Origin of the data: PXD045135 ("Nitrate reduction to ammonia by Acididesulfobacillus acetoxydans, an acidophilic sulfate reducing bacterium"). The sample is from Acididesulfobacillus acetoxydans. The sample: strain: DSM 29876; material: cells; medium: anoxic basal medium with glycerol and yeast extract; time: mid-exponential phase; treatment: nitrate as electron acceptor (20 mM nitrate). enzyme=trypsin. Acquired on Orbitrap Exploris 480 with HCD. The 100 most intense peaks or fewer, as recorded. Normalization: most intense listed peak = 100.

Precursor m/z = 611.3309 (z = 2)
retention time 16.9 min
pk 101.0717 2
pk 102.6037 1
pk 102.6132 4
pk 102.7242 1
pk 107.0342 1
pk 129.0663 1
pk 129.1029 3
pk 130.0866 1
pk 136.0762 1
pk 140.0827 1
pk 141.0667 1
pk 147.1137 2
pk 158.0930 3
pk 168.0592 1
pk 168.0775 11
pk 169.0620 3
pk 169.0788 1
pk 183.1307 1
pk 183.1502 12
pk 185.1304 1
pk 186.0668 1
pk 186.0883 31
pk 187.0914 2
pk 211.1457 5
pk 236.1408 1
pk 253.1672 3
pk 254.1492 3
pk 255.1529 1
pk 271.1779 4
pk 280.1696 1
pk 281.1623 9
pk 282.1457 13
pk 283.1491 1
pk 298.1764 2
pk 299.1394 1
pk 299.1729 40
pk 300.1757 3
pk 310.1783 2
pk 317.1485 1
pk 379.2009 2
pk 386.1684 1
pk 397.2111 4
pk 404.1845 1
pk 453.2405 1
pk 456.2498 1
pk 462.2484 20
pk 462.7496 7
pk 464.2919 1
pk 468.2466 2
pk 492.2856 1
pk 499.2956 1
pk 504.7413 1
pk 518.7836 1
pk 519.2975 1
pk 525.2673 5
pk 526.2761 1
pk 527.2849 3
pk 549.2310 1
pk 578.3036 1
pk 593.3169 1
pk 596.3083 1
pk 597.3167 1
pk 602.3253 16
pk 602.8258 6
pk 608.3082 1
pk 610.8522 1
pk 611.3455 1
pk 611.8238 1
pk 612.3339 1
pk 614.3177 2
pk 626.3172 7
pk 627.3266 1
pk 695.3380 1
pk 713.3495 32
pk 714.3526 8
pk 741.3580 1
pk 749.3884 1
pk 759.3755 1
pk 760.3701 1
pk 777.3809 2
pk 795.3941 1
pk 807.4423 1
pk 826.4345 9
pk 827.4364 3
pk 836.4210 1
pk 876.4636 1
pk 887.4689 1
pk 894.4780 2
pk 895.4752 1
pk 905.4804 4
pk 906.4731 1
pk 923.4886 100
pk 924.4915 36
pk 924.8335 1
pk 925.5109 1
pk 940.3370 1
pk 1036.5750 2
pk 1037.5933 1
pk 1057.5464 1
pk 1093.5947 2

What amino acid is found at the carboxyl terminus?
Residue: lysine (K).

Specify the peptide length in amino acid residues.
12 residues.

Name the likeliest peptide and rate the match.
QGIPISTGASYK
P(correct): 99%

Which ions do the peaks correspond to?
a1 101.0717; int. GA 129.0663; y1-H2O 129.1029; y1-NH3 130.0866; immonium Y 136.0762; y1 147.1137; a2 158.0930; b2-H2O 168.0775; b2-NH3 169.0620; b2-H2O M+1 169.0788; int. IP-CO 183.1502; b2 186.0883; b2 M+1 187.0914; int. IP 211.1457; a3 271.1779; int. PIS-H2O 280.1696; b3-H2O 281.1623; b3-NH3 282.1457; b3-NH3 M+1 283.1491; int. PIS 298.1764; b3 299.1729; b3 M+1 300.1757; y2 310.1783; int. STGA 317.1485; b4-NH3 379.2009; y3 397.2111; y9-H2O++ 453.2405; int. PISTG 456.2498; y9++ 462.2484; y9++ M+1 462.7496; y4 468.2466; b5-NH3 492.2856; y5 525.2673; int. PISTGA 527.2849; parent-H2O++ 602.3253; parent-H2O++ M+1 602.8258; y6-H2O 608.3082; y6 626.3172; y7-H2O 695.3380; y7 713.3495; y7 M+1 714.3526; b9-H2O 807.4423; y8 826.4345; y8 M+1 827.4364; b10-H2O 894.4780; b10-H2O M+1 895.4752; y9-H2O 905.4804; y9 923.4886; y9 M+1 924.4915; y10 1036.5750; b11-H2O 1057.5464; y11 1093.5947